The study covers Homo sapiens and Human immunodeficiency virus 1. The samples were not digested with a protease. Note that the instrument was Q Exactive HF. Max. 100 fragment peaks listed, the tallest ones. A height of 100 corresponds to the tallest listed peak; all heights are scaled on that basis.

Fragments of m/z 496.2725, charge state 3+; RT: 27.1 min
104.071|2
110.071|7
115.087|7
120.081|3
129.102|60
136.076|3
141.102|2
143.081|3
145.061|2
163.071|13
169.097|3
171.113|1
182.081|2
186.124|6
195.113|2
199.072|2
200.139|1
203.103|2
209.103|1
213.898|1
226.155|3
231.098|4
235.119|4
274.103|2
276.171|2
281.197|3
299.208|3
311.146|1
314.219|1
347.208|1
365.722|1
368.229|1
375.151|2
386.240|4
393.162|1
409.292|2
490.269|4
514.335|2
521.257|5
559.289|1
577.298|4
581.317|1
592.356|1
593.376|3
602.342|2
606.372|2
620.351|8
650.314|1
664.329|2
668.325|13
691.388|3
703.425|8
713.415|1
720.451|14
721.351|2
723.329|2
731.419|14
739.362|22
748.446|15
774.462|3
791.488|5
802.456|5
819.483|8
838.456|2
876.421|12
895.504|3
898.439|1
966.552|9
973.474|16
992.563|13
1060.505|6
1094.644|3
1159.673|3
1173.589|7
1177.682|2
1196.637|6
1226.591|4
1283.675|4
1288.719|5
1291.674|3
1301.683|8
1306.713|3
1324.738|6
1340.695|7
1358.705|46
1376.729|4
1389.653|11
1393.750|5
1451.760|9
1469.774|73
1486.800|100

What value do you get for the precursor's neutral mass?
A neutral mass of 1485.796 Da follows from (m/z − 1.00728) × 3.

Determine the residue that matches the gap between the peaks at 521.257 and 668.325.
Peak-to-peak difference 147.068; matches phenylalanine (F), residue mass 147.068.

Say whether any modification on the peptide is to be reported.
No, nothing to report.

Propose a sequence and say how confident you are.
KGKLSPHAFKTESG
Estimated confidence: 0.99
Other possibilities: none close

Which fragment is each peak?
163.071 = y2, 393.162 = y4, 521.257 = y5, 668.325 = y6, 739.362 = y7, 876.421 = y8, 973.474 = y9, 1060.505 = y10, 1173.589 = y11, 1301.683 = y12, 1358.705 = y13, 186.124 = b2, 314.219 = b3, 514.335 = b5, 748.446 = b7, 819.483 = b8, 966.552 = b9, 1094.644 = b10, 1324.738 = b12, 145.061 = y2-H2O, 274.103 = y3-H2O, 375.151 = y4-H2O, 650.314 = y6-H2O, 721.351 = y7-H2O, 1283.675 = y12-H2O, 1340.695 = y13-H2O, 169.097 = b2-NH3, 409.292 = b4-H2O, 593.376 = b6-H2O, 731.419 = b7-NH3, 365.722 = b7-H2O²⁺, 802.456 = b8-NH3, 1177.682 = b11-H2O, 1393.750 = b13-H2O, 720.451 = a7, 791.488 = a8, 490.269 = precursor-H2O³⁺, 1486.800 = precursor, 299.208 = int. GKL, 347.208 = int. AFK, 386.240 = int. GKLS, 581.317 = int. PHAFK, 110.071 = imm(H), 120.081 = imm(F)

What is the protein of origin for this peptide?
Trans-Golgi network integral membrane protein 2 (TGOLN2, O43493, Homo sapiens), residues 286 to 299.